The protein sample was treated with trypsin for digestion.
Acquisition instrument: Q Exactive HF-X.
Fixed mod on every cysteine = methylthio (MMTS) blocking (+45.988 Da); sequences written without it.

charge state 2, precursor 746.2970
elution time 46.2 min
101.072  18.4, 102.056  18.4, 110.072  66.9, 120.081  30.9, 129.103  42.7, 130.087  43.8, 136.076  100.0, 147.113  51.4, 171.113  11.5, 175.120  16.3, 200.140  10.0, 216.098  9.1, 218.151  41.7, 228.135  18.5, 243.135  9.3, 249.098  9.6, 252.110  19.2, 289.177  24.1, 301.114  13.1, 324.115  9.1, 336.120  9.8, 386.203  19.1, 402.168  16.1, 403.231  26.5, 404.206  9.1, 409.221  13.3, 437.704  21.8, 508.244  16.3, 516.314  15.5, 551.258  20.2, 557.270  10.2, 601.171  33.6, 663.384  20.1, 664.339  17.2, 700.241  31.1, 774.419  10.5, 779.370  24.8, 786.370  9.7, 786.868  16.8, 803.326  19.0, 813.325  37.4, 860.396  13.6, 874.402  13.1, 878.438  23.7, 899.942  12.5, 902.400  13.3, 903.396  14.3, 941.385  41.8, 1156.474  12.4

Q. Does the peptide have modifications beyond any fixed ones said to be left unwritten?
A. None to report.

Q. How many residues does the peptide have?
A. Number of residues: 12.

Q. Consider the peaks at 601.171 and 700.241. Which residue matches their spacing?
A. A difference of 99.070 is observed; it matches valine (V), residue mass 99.068.

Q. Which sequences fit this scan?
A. DGYSQQIVCQCR
How sure: confident
Alternatives: nothing close

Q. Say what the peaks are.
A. 101.072 -> immonium Q, 136.076 -> immonium Y, 175.120 -> y(1), 324.115 -> y(2), 336.120 -> b(3), 601.171 -> y(4), 700.241 -> y(5), 813.325 -> y(6), 874.402 -> b(8)-NH3, 941.385 -> y(7), 1156.474 -> y(9)

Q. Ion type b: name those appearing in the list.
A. b3.

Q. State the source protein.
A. Laminin subunit beta-2 (Lamb2, Q61292), residues 947 to 958.

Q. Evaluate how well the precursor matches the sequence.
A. m/z calculated: 746.2960. Resulting error: +1.3 ppm.